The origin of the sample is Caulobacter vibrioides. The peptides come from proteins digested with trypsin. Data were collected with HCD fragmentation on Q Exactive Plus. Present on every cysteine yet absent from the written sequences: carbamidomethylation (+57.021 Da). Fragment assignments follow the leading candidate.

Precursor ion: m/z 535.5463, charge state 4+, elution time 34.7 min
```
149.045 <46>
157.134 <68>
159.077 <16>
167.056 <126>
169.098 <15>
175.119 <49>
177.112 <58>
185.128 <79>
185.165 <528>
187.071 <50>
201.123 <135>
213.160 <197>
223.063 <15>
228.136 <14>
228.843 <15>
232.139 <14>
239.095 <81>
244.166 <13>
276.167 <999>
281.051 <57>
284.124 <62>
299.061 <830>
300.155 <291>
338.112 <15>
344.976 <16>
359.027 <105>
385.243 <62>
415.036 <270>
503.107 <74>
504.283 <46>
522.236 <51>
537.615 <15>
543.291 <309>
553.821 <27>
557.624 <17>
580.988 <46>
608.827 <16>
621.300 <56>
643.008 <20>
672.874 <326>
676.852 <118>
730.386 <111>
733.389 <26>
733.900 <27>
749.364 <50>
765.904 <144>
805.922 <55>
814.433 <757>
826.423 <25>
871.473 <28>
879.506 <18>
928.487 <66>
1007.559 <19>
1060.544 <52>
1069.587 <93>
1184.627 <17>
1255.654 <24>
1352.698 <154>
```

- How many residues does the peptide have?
  Residue count: 19.

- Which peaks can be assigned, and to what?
  175.119	y1
276.167	y2
522.236	y4
621.300	y5
749.364	y6
1060.544	y9
608.827	y10++
672.874	y11++
730.386	y12++
765.904	y13++
814.433	y14++
543.291	y14+++
580.988	y15+++
928.487	y16++
643.008	y17+++
213.160	b2
805.922	y14-NH3++
185.165	a2
157.134	internal-LA-CO
159.077	internal-AD-CO
169.098	internal-PA
185.128	internal-LA
187.071	internal-AD
228.136	internal-QV
284.124	internal-PAD
300.155	internal-LAD

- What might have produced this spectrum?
  VLADIPADKRPTIQVMDTR
P(correct): 99%
Alternative assignments: none

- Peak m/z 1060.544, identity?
  That peak, m/z 1060.544, is y9: the last 9 residues (PTIQVMDTR), charge 1+.

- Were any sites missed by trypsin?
  Missed cleavage count: 1; located after K9.

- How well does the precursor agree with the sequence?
  Compared with the calculated m/z (535.5452), the error amounts to +2.0 ppm.

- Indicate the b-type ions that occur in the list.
  b2.